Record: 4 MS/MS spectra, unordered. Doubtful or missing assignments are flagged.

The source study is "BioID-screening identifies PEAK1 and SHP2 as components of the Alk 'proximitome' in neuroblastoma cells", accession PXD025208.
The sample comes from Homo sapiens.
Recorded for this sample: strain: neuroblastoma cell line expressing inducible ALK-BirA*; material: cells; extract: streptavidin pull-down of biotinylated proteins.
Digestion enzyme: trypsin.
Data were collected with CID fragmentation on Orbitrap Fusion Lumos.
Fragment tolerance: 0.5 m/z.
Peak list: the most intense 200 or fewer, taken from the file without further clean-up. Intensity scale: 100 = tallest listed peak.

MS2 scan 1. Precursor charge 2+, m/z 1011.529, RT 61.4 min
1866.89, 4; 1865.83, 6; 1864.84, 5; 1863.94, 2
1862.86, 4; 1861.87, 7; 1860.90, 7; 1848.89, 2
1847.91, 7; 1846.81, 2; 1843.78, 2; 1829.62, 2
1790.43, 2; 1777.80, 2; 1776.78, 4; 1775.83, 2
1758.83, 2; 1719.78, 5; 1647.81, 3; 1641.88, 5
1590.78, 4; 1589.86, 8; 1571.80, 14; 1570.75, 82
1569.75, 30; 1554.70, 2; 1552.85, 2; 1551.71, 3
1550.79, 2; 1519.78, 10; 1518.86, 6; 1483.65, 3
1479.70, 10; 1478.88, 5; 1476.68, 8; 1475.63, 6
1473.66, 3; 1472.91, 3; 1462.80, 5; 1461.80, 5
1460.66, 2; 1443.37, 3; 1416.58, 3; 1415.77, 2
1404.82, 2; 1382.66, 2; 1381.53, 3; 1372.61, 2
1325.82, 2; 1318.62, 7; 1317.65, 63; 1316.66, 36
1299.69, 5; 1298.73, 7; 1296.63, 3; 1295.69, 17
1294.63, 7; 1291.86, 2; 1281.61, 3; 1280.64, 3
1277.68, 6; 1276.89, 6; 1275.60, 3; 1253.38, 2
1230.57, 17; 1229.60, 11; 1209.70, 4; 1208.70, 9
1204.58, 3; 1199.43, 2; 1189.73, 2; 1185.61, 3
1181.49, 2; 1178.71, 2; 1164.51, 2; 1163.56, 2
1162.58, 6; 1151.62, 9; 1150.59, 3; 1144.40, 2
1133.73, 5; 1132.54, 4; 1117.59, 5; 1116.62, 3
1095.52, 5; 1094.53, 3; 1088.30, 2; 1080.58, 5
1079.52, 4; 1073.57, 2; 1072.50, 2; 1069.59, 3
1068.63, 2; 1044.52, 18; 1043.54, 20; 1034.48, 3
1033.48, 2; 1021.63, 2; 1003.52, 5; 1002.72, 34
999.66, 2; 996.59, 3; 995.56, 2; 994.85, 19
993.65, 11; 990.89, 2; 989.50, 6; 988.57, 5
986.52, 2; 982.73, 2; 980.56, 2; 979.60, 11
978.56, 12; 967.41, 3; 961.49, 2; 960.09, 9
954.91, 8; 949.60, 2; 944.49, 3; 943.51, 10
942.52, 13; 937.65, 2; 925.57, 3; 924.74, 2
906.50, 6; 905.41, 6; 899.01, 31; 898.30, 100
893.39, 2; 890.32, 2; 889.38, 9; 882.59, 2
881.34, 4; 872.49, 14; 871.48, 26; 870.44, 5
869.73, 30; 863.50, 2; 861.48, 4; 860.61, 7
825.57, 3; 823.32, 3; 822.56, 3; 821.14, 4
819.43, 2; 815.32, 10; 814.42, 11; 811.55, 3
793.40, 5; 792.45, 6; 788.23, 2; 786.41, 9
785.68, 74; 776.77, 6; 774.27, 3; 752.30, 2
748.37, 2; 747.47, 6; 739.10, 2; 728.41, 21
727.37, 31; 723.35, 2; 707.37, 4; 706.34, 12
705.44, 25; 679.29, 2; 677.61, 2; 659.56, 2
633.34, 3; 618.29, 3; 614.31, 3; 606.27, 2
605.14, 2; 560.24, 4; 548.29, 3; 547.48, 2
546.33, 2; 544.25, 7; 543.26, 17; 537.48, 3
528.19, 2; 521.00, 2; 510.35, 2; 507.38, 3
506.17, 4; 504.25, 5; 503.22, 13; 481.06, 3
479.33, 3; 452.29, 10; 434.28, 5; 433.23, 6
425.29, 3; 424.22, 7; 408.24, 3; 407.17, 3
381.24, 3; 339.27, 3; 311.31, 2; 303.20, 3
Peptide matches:
  (+304.21)-QISNLQQ(+0.98)SISDAEQR	0.40
  (+304.21)-QISNLQ(+0.98)QSISDAEQR	0.20
  (+304.21)-QISNLQQSISDAEQ(+0.98)R	0.05
These differ only in where the modification sits.
Ions assigned under the best match: b9 = 1317.65 | prec-H2O²⁺ = 1002.72 | y6 = 705.44 | y4 = 503.22 | y6 M+1 = 706.34 | b11 = 1519.78 | y14-H2O²⁺ = 786.41 | y14 = 1589.86 | y13 = 1476.68 | b14 = 1847.91 | b9 M+1 = 1318.62 | b5 = 860.61 | b1 = 433.23 | y8 = 905.41 | y10 = 1162.58 | b4 = 747.47 | b7 = 1117.59 | b13 = 1719.78 | y4 M+1 = 504.25 | b6 = 988.57 | b5 M+1 = 861.48 | b3 = 633.34 | y2 = 303.20 | y11 = 1275.60 | b8 = 1204.58 | y9 = 1034.48 | y5 = 618.29 | b10 = 1404.82 | b4 M+1 = 748.37 | y10 M+1 = 1163.56 | b14 M+1 = 1848.89

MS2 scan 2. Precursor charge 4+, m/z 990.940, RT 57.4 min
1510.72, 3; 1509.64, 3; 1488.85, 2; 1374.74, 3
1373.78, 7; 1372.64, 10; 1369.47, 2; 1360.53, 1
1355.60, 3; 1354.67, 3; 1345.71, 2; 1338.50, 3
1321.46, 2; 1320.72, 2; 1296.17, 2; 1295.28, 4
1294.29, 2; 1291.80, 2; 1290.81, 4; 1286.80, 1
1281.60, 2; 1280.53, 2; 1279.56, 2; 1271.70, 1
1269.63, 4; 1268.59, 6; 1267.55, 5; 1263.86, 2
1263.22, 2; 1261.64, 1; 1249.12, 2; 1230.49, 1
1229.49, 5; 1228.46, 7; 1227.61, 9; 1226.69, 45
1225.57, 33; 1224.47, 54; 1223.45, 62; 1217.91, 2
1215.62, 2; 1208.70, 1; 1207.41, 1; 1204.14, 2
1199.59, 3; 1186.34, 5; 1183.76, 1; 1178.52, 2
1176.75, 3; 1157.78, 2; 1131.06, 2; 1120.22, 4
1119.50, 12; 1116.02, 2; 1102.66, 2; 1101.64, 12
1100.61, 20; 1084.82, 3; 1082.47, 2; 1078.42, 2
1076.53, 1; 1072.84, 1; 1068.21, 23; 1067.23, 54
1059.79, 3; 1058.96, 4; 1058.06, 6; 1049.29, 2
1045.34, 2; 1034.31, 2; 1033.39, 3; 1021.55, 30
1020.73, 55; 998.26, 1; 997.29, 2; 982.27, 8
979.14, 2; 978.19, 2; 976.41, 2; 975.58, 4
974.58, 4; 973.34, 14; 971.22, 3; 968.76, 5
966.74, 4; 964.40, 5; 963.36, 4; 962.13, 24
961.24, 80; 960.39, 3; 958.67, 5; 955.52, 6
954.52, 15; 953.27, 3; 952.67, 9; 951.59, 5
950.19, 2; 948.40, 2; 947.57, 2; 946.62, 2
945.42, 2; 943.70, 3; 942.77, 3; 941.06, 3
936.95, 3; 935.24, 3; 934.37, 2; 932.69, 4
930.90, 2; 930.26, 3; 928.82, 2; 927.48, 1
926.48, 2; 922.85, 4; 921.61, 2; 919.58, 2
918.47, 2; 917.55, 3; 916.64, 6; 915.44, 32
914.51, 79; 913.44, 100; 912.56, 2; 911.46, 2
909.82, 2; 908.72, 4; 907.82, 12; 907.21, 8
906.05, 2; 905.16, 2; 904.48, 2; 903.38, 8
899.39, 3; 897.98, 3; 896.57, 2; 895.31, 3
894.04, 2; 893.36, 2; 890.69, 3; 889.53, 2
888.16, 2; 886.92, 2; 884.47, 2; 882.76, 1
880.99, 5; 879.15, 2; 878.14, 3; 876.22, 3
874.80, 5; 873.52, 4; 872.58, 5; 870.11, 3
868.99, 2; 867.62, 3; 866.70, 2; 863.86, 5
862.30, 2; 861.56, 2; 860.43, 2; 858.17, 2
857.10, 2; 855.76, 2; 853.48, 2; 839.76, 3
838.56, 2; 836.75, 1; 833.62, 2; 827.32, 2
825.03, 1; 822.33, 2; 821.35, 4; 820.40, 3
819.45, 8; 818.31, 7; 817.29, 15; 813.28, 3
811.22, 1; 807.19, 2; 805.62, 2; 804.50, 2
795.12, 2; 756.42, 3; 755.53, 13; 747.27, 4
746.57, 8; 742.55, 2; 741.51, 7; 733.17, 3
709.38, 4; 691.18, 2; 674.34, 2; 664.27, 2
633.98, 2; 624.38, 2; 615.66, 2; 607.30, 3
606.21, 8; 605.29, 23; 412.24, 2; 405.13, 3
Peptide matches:
  (+304.21)-TTTTYLDNGTHPAQDPDFRGEDPEC(+45.99)QDAETER at M+1	0.90
Modified residues: a TMTpro tag on the N-terminus and methylthio (MMTS) blocking on C25; Protein match: Voltage-dependent calcium channel beta subunit-associated regulatory protein (CBARP, Q8N350); Residues whose order the peaks leave open: T1-T4, L6-D7, N8-T10, P12-D15, P16-D17, F18-E21, P23-D27, A28-E29, T30-R32
Ions assigned: b22³⁺ = 913.44 | b15²⁺ = 961.24 | y10 = 1223.45 | y17²⁺ = 1020.73 | b17²⁺ = 1067.23 | y10 M+1 = 1224.47 | y5 = 605.29 | b7 = 1100.61 | y25³⁺ = 954.52 | b11²⁺ = 755.53 | b7 M+1 = 1101.64 | b27³⁺ = 1119.50 | b10 = 1372.64 | y5 M+1 = 606.21 | b5 = 872.58 | b4 = 709.38 | y11 = 1338.50 | y3 = 405.13

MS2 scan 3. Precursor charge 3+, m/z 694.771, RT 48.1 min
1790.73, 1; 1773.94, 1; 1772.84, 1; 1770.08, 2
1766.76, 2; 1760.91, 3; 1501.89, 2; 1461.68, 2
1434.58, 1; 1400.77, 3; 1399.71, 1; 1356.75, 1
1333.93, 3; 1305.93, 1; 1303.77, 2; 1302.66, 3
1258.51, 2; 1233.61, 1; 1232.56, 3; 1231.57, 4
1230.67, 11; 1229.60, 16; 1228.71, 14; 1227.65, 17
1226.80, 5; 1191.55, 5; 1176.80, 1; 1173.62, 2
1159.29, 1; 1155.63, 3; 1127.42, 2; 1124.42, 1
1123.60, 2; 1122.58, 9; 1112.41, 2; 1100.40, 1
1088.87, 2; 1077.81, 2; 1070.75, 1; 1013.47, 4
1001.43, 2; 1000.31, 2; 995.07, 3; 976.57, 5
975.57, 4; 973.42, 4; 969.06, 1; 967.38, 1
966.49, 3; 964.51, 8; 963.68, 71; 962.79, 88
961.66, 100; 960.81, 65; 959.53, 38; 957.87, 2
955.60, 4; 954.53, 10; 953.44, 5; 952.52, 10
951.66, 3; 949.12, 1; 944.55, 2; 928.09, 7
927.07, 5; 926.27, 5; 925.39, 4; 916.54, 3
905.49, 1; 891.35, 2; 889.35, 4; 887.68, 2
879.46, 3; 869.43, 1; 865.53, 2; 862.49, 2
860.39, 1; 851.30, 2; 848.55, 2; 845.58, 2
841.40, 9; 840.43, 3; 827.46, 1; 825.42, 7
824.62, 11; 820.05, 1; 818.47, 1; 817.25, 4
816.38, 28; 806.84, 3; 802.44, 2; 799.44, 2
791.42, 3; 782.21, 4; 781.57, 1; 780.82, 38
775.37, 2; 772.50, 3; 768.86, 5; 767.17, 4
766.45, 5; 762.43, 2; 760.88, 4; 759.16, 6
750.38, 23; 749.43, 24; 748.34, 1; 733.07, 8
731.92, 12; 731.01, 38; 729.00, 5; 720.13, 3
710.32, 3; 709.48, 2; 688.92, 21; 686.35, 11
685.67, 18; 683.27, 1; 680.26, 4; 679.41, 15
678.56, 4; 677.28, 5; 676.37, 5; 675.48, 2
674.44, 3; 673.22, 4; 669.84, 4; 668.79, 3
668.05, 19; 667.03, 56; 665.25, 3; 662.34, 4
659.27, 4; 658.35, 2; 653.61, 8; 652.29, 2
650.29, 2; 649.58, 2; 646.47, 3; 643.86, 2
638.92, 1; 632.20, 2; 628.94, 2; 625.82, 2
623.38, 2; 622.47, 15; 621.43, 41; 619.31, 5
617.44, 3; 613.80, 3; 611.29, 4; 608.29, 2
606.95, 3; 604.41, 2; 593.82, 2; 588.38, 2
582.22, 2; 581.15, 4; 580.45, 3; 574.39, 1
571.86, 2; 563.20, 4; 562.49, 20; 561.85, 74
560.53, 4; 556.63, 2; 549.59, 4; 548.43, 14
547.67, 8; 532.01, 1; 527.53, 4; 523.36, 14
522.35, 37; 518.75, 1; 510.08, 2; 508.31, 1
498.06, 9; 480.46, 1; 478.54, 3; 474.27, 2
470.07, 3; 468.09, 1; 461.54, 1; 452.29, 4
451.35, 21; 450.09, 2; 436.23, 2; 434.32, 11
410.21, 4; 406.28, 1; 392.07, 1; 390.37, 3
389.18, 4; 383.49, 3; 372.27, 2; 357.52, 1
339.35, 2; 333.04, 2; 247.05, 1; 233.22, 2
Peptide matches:
  (+304.21)-EQK(+304.21)QPLQVAK(+304.21) at M+1	0.99
Modified residues: a TMTpro tag on the N-terminus, a TMTpro tag on K3 and a TMTpro tag on K10; Protein match: Synaptopodin-2 (SYNPO2, Q9UMS6); Residues whose order the peaks leave open: Q2-K3, P5-L6
Ions assigned: b4²⁺ = 561.85 | b6²⁺ = 667.03 | y3 = 621.43 | b8²⁺ = 780.82 | y6 = 959.53 | b7²⁺ = 731.01 | y2 = 522.35 | b9²⁺ = 816.38 | y4 = 749.43 | y1 = 451.35 | y3 M+1 = 622.47 | y2 M+1 = 523.36 | b1 or y1-NH3 = 434.32 | y9²⁺ = 824.62 | b4 = 1122.58 | b3²⁺ = 498.06 | b3-H2O = 976.57 | y1 M+1 = 452.29 | b4 M+1 = 1123.60

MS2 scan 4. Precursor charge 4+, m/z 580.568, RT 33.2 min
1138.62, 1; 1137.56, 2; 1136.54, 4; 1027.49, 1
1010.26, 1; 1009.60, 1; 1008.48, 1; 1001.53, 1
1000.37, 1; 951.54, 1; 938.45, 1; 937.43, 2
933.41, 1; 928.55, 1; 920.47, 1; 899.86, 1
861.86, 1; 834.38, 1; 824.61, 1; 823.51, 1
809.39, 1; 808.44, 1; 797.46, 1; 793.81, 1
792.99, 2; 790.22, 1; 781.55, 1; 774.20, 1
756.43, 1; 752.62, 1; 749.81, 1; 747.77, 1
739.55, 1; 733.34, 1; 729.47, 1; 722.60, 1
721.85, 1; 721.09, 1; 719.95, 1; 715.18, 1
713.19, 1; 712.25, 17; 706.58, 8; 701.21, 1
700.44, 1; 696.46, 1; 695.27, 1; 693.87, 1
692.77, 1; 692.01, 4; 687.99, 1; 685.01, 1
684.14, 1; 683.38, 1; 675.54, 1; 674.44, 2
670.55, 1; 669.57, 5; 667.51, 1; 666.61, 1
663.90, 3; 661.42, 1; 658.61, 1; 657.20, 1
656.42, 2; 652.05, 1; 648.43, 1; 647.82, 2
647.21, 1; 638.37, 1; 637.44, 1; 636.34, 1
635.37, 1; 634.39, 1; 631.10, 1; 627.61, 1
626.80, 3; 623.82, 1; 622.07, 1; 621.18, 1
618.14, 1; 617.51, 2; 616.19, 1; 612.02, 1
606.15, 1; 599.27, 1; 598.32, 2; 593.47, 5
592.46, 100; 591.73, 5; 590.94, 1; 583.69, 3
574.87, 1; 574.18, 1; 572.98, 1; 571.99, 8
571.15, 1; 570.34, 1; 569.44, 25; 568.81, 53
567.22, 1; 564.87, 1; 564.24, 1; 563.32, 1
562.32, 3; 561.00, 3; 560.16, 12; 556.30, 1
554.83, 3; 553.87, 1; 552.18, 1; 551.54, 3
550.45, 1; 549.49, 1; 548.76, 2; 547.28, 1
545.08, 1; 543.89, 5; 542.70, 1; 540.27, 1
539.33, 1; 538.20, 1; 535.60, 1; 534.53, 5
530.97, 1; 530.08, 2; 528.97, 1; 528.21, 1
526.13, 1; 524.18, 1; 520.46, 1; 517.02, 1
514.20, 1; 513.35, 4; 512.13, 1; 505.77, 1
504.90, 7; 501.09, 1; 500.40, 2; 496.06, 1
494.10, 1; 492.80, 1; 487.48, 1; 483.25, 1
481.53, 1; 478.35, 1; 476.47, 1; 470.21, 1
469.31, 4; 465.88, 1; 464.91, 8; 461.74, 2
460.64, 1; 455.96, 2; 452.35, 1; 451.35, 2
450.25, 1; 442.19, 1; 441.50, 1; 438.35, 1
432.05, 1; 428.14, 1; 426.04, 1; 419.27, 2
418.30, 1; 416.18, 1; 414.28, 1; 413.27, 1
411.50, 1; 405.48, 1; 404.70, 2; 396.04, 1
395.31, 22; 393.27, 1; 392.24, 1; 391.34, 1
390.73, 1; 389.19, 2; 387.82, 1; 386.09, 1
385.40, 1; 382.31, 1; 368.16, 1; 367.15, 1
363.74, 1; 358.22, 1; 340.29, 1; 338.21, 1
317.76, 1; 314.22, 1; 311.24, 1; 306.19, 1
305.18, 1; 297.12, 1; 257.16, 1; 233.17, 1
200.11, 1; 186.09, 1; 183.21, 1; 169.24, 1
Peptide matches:
  GQQQRPLEAQPSAPGHSVK(+304.21)	0.99
Modified residues: a TMTpro tag on K19; Protein match: Myocardin-related transcription factor B (MRTFB, Q9ULH7); Residues whose order the peaks leave open: G1-Q2, R5-E8, P14-V18
Ions assigned: y9²⁺ = 592.46 | b10²⁺ = 568.81 | y9³⁺ = 395.31 | y17³⁺ = 712.25 | b10-H2O²⁺ or b10-NH3²⁺ = 560.16 | y6²⁺ = 464.91 | y8²⁺ = 543.89 | y16³⁺ = 669.57 | b10 = 1136.54 | b8²⁺ = 469.31 | y11²⁺ = 692.01 | y15³⁺ = 626.80 | y10²⁺ = 656.42 | y1 = 451.35 | y7²⁺ = 500.40 | b10 M+1 = 1137.56 | y1 M+1 = 452.35